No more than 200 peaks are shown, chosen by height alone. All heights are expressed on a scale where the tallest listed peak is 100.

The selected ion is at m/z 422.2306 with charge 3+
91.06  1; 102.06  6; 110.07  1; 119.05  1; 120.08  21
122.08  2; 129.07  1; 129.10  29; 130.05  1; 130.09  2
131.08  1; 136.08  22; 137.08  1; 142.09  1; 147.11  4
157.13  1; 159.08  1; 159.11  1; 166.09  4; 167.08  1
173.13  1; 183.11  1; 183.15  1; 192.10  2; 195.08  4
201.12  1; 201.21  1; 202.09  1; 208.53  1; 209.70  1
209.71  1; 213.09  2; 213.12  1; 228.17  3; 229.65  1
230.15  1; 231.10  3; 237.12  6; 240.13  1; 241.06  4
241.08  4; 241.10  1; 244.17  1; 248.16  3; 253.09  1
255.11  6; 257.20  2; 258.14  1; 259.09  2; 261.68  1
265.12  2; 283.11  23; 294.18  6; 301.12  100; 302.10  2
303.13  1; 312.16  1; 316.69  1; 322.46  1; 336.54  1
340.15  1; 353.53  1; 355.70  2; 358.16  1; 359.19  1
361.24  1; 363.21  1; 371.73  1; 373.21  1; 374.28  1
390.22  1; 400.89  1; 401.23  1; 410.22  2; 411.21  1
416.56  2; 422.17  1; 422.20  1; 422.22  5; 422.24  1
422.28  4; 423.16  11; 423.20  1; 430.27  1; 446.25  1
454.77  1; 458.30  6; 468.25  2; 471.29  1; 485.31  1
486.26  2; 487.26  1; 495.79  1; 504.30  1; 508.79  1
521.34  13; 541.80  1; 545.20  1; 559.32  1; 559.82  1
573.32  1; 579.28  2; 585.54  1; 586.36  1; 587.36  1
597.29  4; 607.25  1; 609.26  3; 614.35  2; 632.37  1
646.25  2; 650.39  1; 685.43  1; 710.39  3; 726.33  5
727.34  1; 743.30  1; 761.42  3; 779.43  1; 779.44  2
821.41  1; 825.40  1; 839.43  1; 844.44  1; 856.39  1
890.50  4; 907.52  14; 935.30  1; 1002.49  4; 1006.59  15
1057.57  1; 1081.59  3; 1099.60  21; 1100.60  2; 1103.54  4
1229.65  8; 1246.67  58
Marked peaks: a_1 at 102.06, immonium F at 120.08, y_1 at 166.09, a_2 at 231.10, b_2-H2O at 241.08, b_2 at 259.09, y_2 at 294.18, y_5-H2O(2+) at 316.69, b_3-H2O at 340.15, b_3 at 358.16, y_6(2+) at 390.22, b_4-H2O at 468.25, EVKK internal at 485.31, b_4 at 486.26, b_4 13C at 487.26, y_4 at 521.34, y_9-H2O(2+) at 559.32, b_5-H2O at 597.29, y_5 at 650.39, b_6-H2O at 726.33, b_6-H2O 13C at 727.34, y_6-H2O at 761.42, y_6 at 779.43, b_7-H2O at 825.40, y_7-NH3 at 890.50, y_7 at 907.52, y_8 at 1006.59, b_9-H2O at 1081.59, b_9 at 1099.60, b_9 13C at 1100.60
Match: EEVKEEVKKF
Match confidence: 0.99
Elemental formula: C57H93N13O19
Calculated mass: 1263.6711 Da
Precursor mass error: -0.9 ppm
Share of listed intensity explained: 26%
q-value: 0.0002
Source protein: Probable ATP-dependent RNA helicase DDX46 (DDX46, Q7L014)
Taxon: Homo sapiens

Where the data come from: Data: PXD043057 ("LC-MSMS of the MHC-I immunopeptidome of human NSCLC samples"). The specimen is from Homo sapiens. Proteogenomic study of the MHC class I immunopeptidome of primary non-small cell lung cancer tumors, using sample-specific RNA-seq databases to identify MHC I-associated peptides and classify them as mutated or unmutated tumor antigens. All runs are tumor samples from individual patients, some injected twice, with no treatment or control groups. The sample: material: lung tumor tissue; clinical group: non-small cell lung carcinoma; extract: MHC class I immunoprecipitation (W6/32), eluted peptides. These peptides were analyzed without prior protease digestion. MS/MS acquired on orbitrap.